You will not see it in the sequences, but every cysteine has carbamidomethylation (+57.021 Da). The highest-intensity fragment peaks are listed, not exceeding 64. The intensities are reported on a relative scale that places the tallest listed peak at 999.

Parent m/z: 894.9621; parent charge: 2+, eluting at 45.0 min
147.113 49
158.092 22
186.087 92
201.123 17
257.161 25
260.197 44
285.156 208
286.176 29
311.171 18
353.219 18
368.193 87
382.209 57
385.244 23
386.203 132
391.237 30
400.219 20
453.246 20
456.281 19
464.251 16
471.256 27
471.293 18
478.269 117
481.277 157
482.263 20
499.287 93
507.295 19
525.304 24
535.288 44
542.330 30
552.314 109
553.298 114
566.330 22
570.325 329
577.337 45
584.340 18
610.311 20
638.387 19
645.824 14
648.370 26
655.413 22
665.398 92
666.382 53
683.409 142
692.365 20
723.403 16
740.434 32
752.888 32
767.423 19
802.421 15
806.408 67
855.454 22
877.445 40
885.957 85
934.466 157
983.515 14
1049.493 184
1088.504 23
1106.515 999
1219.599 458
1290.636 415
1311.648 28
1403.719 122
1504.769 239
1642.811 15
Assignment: NAVTLAIGDGANDVSMIK
Chance of being right: 0.99
Elemental formula: C75H129N21O27S; Calculated monoisotopic mass: 1787.9087 Da; Error: +0.5 ppm; Explained intensity: 93%; Backbone bonds with an ion: 16 of 17; Observed mass: 1787.910 Da; Order not fixed by the main ion series: N1-A2
Assignments: y1 at 147.113 | a2 at 158.092 | b2 at 186.087 | internal-VT at 201.123 | a3 at 257.161 | y2 at 260.197 | b3 at 285.156 | internal-TLA at 286.176 | b4-H2O at 368.193 | internal-AVTL at 385.244 | b4 at 386.203 | y3 at 391.237 | a5 at 471.293 | y4 at 478.269 | b5-H2O at 481.277 | b5-NH3 at 482.263 | b5 at 499.287 | a6 at 542.330 | b6-H2O at 552.314 | b6-NH3 at 553.298 | b6 at 570.325 | y5 at 577.337 | y13^2+ at 645.824 | a7 at 655.413 | b7-H2O at 665.398 | b7-NH3 at 666.382 | b7 at 683.409 | y6 at 692.365 | b8-NH3 at 723.403 | b8 at 740.434 | y15^2+ at 752.888 | y16^2+ at 802.421 | y7 at 806.408 | b9 at 855.454 | y8 at 877.445 | parent-H2O^2+ at 885.957 | y9 at 934.466 | b11 at 983.515 | y10 at 1049.493 | y11-H2O at 1088.504 | y11 at 1106.515 | y12 at 1219.599 | y13 at 1290.636 | b14 at 1311.648 | y14 at 1403.719 | y15 at 1504.769 | b17 at 1642.811

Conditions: Sample details: run type: standard. Tandem mass spectra were obtained by HCD. Source: synthetic peptides.